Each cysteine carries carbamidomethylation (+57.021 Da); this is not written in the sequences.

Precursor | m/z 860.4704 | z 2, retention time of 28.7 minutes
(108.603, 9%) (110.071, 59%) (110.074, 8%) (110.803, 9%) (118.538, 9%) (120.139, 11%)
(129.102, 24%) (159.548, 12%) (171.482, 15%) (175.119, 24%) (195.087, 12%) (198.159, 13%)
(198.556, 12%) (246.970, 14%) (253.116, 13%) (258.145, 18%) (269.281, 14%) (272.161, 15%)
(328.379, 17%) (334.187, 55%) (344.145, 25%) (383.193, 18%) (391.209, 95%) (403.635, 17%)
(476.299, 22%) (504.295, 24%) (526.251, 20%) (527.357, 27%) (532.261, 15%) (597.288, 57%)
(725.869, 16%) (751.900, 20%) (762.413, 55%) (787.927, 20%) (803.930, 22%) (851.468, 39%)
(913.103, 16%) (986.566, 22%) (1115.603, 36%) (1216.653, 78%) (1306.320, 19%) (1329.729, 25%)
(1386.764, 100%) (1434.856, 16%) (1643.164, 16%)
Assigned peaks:
y5	527.357
y9	986.566
y10 +E	1115.603
y11 +T	1216.653
y12 +L	1329.729
y13 +G	1386.764
y14(2+) +H	762.413
b3 +[+26.0157]-LGH	334.187
b4 +G	391.209
b5 +L	504.295
b11(2+)	597.288
b14(2+) +PLV	751.900
y1-H2O	129.102
a5	476.299
parent-H2O(2+)	851.468
int GH	195.087
int GLT	272.161
H immonium	110.071
Assignment: [+26.0157]-LGHGLTEESSRPLVAK - 65%; alternatively another sequence or form - 35%
Measured neutral mass: 1718.926 Da

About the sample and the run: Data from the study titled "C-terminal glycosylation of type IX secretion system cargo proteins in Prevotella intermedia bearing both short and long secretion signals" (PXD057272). This one is from Prevotella intermedia ATCC 25611 = DSM 20706. Recorded for this sample: strain: ATCC 25611; medium: brain-heart infusion and tryptic soy broth with hemin, vitamin K and cysteine; time: 24 h growth. Proteolysis: trypsin. The instrument was Orbitrap Fusion Lumos.